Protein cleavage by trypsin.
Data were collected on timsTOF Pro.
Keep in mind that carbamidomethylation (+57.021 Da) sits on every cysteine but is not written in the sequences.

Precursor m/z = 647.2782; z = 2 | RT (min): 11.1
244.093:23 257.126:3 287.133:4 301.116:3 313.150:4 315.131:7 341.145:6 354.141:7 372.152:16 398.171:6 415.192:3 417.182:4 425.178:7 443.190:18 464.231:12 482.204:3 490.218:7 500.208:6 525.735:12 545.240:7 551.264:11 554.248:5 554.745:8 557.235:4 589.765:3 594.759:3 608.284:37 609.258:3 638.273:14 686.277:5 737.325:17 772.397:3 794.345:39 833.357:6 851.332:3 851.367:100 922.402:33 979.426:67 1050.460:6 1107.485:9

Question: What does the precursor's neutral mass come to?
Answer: 1292.542 Da, i.e. (m/z − 1.00728) × 2.

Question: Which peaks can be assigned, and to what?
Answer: {"y(4)": 464.231, "y(5) +S": 551.264, "y(6) +G": 608.284, "y(7) +E": 737.325, "y(8) +G": 794.345, "y(9) +G": 851.367, "y(10) +A": 922.402, "y(11) +G": 979.426, "y(11)++": 490.218, "y(12) +A": 1050.460, "y(12)++": 525.735, "y(13) +G": 1107.485, "y(13)++": 554.248, "y(14)++ +A": 589.765, "b(3) +DAG": 244.093, "b(4) +A": 315.131, "b(5) +G": 372.152, "b(6) +A": 443.190, "b(7) +G": 500.208, "b(8) +G": 557.235, "b(9) +E": 686.277, "y(9)-H2O": 833.357, "y(9)-H2O++": 417.182, "y(13)-H2O++": 545.240, "b(5)-H2O": 354.141, "b(6)-H2O": 425.178, "b(7)-H2O": 482.204, "a(4)": 287.133, "a(6)": 415.192, "prec-H2O++": 638.273, "int(AGAG)": 257.126, "int(GGEG)": 301.116}

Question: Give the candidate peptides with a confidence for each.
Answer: DAGAGAGGEGSGMTR 99%

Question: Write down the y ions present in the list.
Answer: y4, y5, y6, y7, y8, y9, y10, y11, y12, y13 and y14.

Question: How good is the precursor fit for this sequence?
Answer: The error is +0.2 ppm relative to the theoretical m/z of 647.2780.

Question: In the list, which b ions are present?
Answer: b3, b4, b5, b6, b7, b8 and b9.

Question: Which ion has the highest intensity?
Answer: m/z 851.367 is identified as y(9), representing the last 9 residues (GGEGSGMTR), charge 1+.